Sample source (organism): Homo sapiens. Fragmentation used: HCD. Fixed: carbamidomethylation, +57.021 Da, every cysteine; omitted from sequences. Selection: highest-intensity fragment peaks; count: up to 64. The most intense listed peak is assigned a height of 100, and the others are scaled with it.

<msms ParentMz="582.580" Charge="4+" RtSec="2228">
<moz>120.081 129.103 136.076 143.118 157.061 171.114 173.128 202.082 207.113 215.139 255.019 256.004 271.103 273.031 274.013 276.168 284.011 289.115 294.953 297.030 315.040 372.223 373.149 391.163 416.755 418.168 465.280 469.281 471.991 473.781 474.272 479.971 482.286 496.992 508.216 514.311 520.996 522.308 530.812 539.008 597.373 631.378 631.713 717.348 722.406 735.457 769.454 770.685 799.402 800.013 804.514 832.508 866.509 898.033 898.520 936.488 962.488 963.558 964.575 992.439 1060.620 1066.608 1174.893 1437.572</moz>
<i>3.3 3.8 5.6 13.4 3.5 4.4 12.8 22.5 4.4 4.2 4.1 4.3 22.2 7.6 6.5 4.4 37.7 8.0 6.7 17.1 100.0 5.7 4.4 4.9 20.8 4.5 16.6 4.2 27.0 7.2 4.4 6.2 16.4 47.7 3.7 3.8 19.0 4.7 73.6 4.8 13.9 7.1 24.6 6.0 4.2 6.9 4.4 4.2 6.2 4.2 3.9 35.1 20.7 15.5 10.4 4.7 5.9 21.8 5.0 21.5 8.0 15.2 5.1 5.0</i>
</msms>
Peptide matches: {"SNSFPPIRPATVPPPTAPKPQK": "90%"}
PTMs: none
Elemental formula: C107H171N29O29
Theoretical neutral mass: 2326.2798 Da
Share of listed intensity explained: 31%
Protein's organism: Homo sapiens
Measured neutral mass: 2326.291 Da
Stretches of unproven order: S1-N2, P6-V12, T16-A17, P18-K19, P20-K22
Interpreted peaks:
y10^2: 530.812
b2: 202.082
b3-18: 271.103
y9: 963.558
y8: 866.509
y9^2: 482.286
y17^2: 898.033
y5: 597.373
y10: 1060.620
b3: 289.115
y18^3: 631.378
y3: 372.223
y10-17^2: 522.308
b4-18: 418.168
y7: 769.454
y1-18: 129.103
F immonium: 120.081